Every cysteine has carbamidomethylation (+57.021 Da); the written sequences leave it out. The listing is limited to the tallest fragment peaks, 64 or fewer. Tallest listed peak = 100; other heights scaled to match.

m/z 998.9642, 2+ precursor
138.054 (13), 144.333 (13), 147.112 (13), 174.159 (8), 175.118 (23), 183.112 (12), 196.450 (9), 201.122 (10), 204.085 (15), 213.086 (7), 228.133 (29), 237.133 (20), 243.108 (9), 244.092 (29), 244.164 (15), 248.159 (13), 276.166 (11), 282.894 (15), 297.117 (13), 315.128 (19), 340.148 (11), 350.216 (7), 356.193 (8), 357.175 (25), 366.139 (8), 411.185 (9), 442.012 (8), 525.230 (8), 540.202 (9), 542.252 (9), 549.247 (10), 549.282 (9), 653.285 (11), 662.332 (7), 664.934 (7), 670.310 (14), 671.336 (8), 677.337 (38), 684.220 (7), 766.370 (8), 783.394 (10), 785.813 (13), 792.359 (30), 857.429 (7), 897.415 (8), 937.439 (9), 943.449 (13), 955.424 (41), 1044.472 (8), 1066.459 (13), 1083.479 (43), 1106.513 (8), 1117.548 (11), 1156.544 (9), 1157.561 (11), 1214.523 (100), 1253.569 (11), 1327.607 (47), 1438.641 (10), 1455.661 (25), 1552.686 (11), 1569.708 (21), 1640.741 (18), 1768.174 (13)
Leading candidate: INEANQLMQYDQCLTR 99%
Modifications: only the fixed ones
Molecular formula: C82H133N25O29S2
Error: -0.2 ppm
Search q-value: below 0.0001
Ion assignments: 175.118 is y1, 228.133 is b2, 243.108 is int NQ, 244.092 is int NE, 276.166 is y2, 297.117 is int NEA-H2O, 315.128 is int NEA, 340.148 is b3-NH3, 356.193 is int NQL, 357.175 is b3, 411.185 is b4-NH3, 525.230 is b5-NH3, 542.252 is b5, 549.282 is y4, 653.285 is b6-NH3, 670.310 is b6, 677.337 is y5, 766.370 is b7-NH3, 783.394 is b7, 792.359 is y6, 897.415 is b8-NH3, 955.424 is y7, 1066.459 is y8-NH3, 1083.479 is y8, 1214.523 is y9, 1327.607 is y10, 1438.641 is y11-NH3, 1455.661 is y11, 1552.686 is y12-NH3, 1569.708 is y12, 1640.741 is y13

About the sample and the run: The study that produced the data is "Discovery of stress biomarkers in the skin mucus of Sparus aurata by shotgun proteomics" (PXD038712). organism=Sparus aurata. Experimental condition: material: skin mucus; treatment: hypoxia. The peptides come from proteins digested with trypsin. Note that the instrument was Q Exactive.